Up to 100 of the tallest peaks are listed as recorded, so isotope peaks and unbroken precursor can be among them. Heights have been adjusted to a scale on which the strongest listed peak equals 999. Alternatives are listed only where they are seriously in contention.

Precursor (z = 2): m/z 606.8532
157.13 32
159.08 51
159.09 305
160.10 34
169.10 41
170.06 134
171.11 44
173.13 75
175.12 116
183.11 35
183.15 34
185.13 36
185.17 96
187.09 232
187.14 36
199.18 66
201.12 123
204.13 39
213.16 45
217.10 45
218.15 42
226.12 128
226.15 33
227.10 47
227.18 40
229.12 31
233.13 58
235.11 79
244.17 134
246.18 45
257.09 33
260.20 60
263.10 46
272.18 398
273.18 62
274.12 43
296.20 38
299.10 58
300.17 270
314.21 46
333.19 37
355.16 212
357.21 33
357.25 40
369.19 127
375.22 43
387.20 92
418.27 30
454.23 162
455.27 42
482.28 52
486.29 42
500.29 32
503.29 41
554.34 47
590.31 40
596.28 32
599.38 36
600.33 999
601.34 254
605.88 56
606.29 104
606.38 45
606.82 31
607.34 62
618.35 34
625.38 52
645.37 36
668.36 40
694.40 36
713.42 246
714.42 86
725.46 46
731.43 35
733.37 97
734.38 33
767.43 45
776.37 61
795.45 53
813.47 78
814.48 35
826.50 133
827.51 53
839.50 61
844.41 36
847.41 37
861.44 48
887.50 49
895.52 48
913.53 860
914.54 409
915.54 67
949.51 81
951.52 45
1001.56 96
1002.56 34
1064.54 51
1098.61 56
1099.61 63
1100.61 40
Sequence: LWSLLPQEVK
Chance of being right: 0.99
Molecular formula: C58H93N13O15 | Explained intensity: 63% | Backbone bonds with an ion: 8 of 9 | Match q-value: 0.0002
Fragment ions: 159.09 = imm W | 160.10 = imm W isotope | 173.13 = int SL-CO | 183.11 = int SL-H2O | 199.18 = int LL-CO | 201.12 = int SL | 226.12 = int PQ | 227.18 = int LL | 229.12 = int EV | 246.18 = y2 | 272.18 = a2 | 273.18 = a2 isotope | 274.12 = int WS | 296.20 = int SLL-H2O | 300.17 = b2 | 314.21 = int SLL | 355.16 = int PQE | 357.21 = y6(2+) | 369.19 = b3-H2O | 375.22 = y3 | 387.20 = b3 | 454.23 = int PQEV | 482.28 = b4-H2O | 500.29 = b4 | 503.29 = y4 | 600.33 = y5 | 601.34 = y5 isotope | 713.42 = y6 | 714.42 = y6 isotope | 826.50 = y7 | 827.51 = y7 isotope | 895.52 = y8-H2O | 913.53 = y8 | 914.54 = y8 isotope | 915.54 = y8 2nd isotope | 949.51 = b8-H2O | 1099.61 = y9 | 1100.61 = y9 isotope

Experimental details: The biological material was derived from Nicotiana benthamiana. The sample: material: leaf; treatment: biotin labelling; time: 30 min; extract: streptavidin enrichment of biotinylated proteins. Protein digestion was performed with trypsin. Spectra were acquired by HCD fragmentation; the instrument was Q Exactive.